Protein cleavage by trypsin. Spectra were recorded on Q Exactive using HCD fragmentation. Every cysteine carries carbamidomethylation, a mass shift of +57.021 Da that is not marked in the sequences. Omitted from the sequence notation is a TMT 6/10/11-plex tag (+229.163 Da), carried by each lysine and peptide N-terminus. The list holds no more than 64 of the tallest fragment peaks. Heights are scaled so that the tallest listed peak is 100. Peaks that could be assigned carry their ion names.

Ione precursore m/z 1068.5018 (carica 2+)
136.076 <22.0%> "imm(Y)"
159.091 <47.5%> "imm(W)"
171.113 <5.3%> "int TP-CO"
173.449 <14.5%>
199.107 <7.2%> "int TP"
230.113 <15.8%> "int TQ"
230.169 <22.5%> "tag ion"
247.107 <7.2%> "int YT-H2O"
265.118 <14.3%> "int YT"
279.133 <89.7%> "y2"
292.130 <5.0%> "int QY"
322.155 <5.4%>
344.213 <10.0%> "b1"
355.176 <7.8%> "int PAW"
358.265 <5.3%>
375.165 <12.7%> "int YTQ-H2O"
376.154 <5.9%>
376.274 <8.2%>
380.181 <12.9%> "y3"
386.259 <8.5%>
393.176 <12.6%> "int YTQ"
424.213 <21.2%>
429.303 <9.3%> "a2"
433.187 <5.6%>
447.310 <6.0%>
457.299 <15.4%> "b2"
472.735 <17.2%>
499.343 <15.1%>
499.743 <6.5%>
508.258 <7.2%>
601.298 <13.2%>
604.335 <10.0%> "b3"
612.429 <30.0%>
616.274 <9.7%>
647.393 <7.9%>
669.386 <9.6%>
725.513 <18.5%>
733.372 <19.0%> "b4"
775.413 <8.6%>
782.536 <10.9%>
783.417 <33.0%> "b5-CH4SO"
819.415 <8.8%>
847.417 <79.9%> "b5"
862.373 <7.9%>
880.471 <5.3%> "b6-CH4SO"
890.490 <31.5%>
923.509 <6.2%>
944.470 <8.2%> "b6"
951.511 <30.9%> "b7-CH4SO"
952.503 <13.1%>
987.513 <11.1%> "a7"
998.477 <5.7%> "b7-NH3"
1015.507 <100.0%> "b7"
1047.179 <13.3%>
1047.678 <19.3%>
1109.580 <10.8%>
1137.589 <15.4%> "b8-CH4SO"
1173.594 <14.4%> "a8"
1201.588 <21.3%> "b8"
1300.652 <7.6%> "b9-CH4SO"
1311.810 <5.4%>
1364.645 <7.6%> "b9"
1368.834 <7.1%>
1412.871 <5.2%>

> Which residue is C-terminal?
Tyrosine (Y)

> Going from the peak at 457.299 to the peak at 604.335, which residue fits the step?
The interval measures 147.036 and matches methionine (M) with oxidation, residue mass 147.035.

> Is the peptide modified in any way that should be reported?
Yes, it is modified: oxidation on M3.

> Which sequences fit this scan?
- NIM(+15.99)ENPAWYTQYTPY 99%

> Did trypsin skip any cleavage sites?
No, none.